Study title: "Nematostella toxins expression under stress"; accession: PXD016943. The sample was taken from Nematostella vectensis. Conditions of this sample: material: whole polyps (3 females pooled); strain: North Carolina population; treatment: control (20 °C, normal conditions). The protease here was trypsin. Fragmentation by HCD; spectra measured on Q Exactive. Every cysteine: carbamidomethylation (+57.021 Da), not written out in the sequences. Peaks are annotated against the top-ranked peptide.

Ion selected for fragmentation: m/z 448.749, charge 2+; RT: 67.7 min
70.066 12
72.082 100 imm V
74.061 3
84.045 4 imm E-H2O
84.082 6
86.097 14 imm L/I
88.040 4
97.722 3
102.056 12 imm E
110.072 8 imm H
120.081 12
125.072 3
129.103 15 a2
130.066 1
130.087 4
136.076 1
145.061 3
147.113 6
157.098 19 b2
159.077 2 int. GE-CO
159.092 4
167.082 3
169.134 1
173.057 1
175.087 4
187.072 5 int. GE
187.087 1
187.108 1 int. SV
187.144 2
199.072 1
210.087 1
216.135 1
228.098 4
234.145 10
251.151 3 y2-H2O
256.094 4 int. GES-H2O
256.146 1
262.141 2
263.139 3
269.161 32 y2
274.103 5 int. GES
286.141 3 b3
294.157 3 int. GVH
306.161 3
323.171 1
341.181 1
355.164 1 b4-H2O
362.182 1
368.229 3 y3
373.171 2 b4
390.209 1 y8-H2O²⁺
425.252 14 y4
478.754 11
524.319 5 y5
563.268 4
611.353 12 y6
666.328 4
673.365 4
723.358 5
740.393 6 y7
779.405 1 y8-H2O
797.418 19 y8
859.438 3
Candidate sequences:
1) VGESVGVHL (99%)
PTMs: none
Elemental formula: C39H65N11O13
Calculated mass: 895.4763 Da
Cleavages seen: 7 of 8
Protein match: H15 domain-containing protein (NEMVEDRAFT_v1g29793, A7SLB2)
Position in protein: 41-49
Taxon: Nematostella vectensis
Cleavage: one end was not made by the enzyme